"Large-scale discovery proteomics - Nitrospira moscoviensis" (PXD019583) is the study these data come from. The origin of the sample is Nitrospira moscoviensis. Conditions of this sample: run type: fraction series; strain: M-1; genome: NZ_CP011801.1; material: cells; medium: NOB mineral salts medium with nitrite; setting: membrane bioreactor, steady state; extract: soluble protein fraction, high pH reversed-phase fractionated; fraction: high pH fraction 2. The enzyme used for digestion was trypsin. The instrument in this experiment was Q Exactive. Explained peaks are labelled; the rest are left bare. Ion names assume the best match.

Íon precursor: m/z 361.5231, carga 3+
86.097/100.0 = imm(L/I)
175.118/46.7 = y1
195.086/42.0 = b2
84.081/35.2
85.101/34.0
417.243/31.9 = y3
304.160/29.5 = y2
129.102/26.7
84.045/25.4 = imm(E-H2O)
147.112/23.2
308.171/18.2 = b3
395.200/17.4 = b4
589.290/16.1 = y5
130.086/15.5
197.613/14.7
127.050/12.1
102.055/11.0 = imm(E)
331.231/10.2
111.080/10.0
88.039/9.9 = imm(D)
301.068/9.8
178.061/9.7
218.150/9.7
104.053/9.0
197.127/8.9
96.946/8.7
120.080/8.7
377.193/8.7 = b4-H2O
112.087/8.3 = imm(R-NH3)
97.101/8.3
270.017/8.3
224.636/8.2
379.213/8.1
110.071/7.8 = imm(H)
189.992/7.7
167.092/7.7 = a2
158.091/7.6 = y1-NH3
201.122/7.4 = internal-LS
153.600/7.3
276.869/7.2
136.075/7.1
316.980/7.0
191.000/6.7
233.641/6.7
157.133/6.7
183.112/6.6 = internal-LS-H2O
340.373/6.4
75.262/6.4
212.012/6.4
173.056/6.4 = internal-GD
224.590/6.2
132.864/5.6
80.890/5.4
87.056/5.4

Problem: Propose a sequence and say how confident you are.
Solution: GHLSVGDLER (very high)

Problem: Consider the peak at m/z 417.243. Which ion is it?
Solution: The identity of the m/z 417.243 peak is y3: the last 3 residues (LER), charge 1+.

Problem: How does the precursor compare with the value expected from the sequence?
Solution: Error in ppm: -3.8 (calculated m/z 361.5245).